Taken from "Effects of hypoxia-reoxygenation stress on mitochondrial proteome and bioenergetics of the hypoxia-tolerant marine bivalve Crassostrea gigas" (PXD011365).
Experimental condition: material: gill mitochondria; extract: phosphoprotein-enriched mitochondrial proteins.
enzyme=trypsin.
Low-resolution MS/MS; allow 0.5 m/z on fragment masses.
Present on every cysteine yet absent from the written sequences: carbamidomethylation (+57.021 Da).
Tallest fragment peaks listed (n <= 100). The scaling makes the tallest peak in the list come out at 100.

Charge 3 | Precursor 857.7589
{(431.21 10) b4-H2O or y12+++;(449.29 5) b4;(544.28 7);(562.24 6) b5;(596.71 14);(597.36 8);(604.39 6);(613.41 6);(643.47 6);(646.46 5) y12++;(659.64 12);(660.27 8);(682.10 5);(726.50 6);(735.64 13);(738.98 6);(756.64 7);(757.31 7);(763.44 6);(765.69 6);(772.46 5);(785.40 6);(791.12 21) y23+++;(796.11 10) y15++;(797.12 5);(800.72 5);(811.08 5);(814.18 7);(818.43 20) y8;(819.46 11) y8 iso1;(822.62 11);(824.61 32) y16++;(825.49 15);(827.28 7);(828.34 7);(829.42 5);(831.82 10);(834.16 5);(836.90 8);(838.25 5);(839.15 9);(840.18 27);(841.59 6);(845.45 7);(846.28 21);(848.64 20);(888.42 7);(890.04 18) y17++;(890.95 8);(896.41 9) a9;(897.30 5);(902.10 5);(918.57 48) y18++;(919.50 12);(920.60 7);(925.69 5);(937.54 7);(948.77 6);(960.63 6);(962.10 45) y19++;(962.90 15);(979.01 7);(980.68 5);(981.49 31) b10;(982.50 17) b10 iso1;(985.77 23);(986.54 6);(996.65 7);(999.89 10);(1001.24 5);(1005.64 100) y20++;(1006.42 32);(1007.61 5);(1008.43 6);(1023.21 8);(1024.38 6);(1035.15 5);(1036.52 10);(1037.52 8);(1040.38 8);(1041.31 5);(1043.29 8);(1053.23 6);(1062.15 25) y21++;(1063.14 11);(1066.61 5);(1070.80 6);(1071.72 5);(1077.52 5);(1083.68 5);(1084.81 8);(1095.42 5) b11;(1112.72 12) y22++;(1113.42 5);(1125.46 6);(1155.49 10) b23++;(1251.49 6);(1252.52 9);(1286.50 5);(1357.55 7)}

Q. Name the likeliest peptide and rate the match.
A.
1) ISFTLSSGMGNNAVDMKPSASTLSR [99%]